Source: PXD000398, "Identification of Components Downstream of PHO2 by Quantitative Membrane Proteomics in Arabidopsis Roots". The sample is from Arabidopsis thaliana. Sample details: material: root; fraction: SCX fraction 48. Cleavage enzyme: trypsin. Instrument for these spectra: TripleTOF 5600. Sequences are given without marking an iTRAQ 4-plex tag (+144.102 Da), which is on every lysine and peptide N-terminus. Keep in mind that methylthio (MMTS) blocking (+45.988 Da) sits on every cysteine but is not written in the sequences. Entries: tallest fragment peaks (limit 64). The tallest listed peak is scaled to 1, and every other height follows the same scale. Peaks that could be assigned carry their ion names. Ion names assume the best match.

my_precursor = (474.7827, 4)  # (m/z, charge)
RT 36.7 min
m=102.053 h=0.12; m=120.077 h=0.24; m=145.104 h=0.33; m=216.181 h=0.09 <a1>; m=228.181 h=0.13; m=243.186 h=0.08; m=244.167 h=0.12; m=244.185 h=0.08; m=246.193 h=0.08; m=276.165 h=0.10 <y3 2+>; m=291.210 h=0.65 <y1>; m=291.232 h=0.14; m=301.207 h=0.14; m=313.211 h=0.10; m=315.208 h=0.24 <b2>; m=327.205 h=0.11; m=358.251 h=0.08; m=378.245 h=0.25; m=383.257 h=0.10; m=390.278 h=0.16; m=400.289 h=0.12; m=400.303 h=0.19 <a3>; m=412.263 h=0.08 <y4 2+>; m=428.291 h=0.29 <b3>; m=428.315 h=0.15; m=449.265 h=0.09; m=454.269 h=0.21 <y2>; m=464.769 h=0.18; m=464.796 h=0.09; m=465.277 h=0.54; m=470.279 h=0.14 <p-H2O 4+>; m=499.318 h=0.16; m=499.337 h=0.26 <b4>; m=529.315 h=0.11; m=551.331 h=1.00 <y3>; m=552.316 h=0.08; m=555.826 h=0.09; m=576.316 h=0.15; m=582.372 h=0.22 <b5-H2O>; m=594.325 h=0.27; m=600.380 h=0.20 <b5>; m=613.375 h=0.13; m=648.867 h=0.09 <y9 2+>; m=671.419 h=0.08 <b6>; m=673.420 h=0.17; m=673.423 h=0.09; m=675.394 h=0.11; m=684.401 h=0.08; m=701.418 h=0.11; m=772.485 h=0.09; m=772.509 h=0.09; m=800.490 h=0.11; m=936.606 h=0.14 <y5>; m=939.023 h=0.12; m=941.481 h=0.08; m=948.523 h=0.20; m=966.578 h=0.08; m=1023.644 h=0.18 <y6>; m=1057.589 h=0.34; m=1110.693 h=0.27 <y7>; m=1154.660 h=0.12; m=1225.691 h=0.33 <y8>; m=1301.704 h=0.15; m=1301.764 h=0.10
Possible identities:
- VALATADSSLKPYK: 0.99
Mods: only the fixed ones; Share of listed intensity explained: 42%; Observed mass: 1895.102 Da; Order taken from the database: V1-A2
Probably co-isolated: VRPGFVQEPFESSK (4+), giving y2 378.245, y3 465.277, b5 701.418, b6 800.490, b8 1057.589, b10 1301.704